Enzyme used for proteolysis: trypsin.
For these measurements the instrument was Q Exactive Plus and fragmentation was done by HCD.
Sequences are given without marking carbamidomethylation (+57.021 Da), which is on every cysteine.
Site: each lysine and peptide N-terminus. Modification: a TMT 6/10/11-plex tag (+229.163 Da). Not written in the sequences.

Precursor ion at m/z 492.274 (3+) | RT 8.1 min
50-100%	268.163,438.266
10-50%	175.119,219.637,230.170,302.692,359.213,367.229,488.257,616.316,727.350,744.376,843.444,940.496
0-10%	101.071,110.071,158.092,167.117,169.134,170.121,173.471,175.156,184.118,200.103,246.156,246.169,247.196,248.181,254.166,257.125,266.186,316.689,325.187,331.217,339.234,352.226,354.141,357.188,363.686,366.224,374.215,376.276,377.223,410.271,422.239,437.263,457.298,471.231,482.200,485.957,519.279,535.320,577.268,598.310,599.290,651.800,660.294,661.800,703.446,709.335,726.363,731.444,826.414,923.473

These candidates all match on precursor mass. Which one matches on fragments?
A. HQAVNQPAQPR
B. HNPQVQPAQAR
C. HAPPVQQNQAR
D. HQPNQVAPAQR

The answer is C, HAPPVQQNQAR. A count of matched b and y ions gives 3 for A, 5 for B, 18 for C and 4 for D.

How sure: 99%
Assigned peaks: y1 (175.119) | y2 (246.156) | y3 (374.215) | y4 (488.257) | y5 (616.316) | y6 (744.376) | y7 (843.444) | y8 (940.496) | y9²⁺ (519.279) | b1 (367.229) | b1²⁺ (184.118) | b2 (438.266) | b2²⁺ (219.637) | b3 (535.320) | b3²⁺ (268.163) | b4²⁺ (316.689) | b5 (731.444) | b5²⁺ (366.224) | y1-NH3 (158.092) | y3-NH3 (357.188) | y4-NH3 (471.231) | y5-NH3 (599.290) | y6-NH3 (727.350) | y7-NH3 (826.414) | y8-NH3 (923.473) | a1 (339.234) | a2 (410.271) | a5 (703.446) | int. QA (200.103) | int. QQ (257.125) | int. PVQ (325.187) | int. PPVQ (422.239) | Q immonium (101.071) | H immonium (110.071) | whole tag (230.170)